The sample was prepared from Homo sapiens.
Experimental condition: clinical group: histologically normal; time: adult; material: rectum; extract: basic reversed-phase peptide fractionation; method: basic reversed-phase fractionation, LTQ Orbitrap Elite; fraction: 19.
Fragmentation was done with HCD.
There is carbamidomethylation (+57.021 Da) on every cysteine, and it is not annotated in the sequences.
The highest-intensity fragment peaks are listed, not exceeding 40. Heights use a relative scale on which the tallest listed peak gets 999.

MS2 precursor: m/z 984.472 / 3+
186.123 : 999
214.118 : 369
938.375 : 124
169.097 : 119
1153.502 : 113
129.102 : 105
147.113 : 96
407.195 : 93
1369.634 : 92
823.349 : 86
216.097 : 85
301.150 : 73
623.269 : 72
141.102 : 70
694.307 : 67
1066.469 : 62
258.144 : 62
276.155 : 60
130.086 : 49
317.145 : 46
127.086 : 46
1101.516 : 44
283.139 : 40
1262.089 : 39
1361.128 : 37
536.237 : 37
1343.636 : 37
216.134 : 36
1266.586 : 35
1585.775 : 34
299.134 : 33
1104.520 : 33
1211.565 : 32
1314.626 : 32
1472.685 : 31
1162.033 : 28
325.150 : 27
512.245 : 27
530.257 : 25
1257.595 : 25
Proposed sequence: NVSQTVDADRLDLEELSKDEASEMEK (very strong)
PTMs: none; Chemical formula: C120H199N33O51S; Calculated monoisotopic mass: 2950.3713 Da; Bond coverage: 18 of 25; Protein: Synemin (SYNM, O15061); Protein's organism: Homo sapiens
Peaks accounted for: y1-H2O at 129.102 | y1-NH3 at 130.086 | y1 at 147.113 | a2 at 186.123 | b2 at 214.118 | int(SQ) at 216.097 | int(SK) at 216.134 | y2-H2O at 258.144 | y2 at 276.155 | b3-H2O at 283.139 | int(SQT-H2O) at 299.134 | b3 at 301.150 | int(SQT) at 317.145 | y3 at 407.195 | b5-H2O at 512.245 | b5 at 530.257 | y4 at 536.237 | y5 at 623.269 | y6 at 694.307 | y7 at 823.349 | y8 at 938.375 | y9 at 1066.469 | y19++ at 1104.520 | y10 at 1153.502 | y20++ at 1162.033 | y21++ at 1211.565 | y22++ at 1262.089 | y11 at 1266.586 | b12 at 1314.626 | y24-NH3++ at 1361.128 | y24++ at 1369.634